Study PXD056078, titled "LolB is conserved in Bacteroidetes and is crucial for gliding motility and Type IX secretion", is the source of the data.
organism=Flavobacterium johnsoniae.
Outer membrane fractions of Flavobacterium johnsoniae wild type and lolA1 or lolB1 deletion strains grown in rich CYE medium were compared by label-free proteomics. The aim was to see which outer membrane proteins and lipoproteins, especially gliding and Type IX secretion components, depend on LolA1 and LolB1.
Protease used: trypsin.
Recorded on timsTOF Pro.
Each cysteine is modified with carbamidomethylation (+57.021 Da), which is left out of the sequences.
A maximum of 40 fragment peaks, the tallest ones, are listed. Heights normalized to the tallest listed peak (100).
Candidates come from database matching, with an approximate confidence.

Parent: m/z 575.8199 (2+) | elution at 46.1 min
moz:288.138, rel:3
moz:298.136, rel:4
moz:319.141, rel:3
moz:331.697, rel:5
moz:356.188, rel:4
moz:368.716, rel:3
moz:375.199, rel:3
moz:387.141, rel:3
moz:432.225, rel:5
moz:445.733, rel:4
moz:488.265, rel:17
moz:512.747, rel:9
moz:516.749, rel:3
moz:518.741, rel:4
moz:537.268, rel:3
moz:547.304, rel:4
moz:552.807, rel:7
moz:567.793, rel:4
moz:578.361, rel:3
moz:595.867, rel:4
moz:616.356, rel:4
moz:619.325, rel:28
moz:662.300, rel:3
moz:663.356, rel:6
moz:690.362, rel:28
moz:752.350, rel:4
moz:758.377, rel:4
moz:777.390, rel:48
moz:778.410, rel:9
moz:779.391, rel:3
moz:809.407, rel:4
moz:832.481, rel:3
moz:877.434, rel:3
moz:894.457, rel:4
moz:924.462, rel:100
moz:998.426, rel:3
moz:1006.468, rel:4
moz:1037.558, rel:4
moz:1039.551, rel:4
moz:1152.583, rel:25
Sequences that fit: {"LLFSAMIEAR": "very strong, 99%"}
Monoisotopic mass: 1149.6216 Da | Intensity explained: 55% | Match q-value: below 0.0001 | Residues the ladder does not order: E8-R10
Labelled peaks: y(3) (375.199), y(5) (619.325), b(6) (663.356), y(6) (690.362), y(7) (777.390), y(8) (924.462)